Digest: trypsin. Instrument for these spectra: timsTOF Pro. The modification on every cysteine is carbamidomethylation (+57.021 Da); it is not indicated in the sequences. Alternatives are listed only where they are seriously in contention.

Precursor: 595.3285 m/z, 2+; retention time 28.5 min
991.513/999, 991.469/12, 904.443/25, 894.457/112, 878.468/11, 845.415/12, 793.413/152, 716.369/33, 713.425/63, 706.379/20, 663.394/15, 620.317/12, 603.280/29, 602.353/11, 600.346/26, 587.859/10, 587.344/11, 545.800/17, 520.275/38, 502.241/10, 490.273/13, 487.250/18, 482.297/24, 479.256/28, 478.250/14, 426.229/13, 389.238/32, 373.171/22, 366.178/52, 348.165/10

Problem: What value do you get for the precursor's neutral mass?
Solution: Computed: 1188.642 Da. Method: (m/z − 1.00728) × 2.

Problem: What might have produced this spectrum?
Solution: {"VVPTSSVMLEK": "confident"}

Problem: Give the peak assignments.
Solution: 373.17 -> int(PTSS), 389.24 -> y3, 487.25 -> y9-H2O 2+, 520.28 -> y4, 545.80 -> y10 2+, 603.28 -> int(PTSSVM), 706.38 -> y6, 793.41 -> y7, 894.46 -> y8, 991.51 -> y9

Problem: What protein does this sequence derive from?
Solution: Glutamine--fructose-6-phosphate aminotransferase [isomerizing] (glmS, Q9ABV2), residues 235 to 245.